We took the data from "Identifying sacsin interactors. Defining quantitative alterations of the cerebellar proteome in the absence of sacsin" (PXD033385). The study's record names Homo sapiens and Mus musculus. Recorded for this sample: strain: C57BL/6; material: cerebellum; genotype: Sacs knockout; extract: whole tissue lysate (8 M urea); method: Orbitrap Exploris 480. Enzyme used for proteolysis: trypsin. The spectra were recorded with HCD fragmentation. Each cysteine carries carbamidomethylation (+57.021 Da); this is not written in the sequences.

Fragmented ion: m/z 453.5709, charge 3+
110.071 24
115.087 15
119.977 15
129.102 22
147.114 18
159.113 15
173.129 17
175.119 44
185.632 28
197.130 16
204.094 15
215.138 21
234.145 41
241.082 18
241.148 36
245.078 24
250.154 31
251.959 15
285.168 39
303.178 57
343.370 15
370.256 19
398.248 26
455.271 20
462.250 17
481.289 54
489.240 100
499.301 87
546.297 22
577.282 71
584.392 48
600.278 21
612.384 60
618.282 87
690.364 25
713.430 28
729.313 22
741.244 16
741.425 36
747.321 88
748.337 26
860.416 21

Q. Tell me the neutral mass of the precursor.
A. 1357.691 Da, from (m/z − 1.00728) × 3.

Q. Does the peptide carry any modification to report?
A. No, nothing to report.

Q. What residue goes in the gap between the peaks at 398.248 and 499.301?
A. The interval measures 101.053 and matches threonine (T), residue mass 101.048.

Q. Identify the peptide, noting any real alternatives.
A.
  RQITIEEGEQR	firm

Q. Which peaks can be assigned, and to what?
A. 175.119: y1, 197.130: IT-H2O internal, 215.138: IT internal, 241.148: b4-H2O 2+, 250.154: b4 2+, 285.168: b2, 303.178: y2, 370.256: a3, 398.248: b3, 481.289: b4-H2O, 489.240: y4, 499.301: b4, 584.392: a5, 600.278: y5-H2O, 612.384: b5, 618.282: y5, 713.430: a6, 729.313: y6-H2O, 741.425: b6, 747.321: y6, 860.416: y7

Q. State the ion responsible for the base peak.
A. Ion: y4. m/z: 489.240. Corresponds to the last 4 residues (GEQR), charge 1+.

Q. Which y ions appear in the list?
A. y1, y2, y4, y5, y6 and y7.

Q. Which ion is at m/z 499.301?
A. The peak at m/z 499.301 is the ion b4, which here means the first 4 residues (RQIT), charge 1+.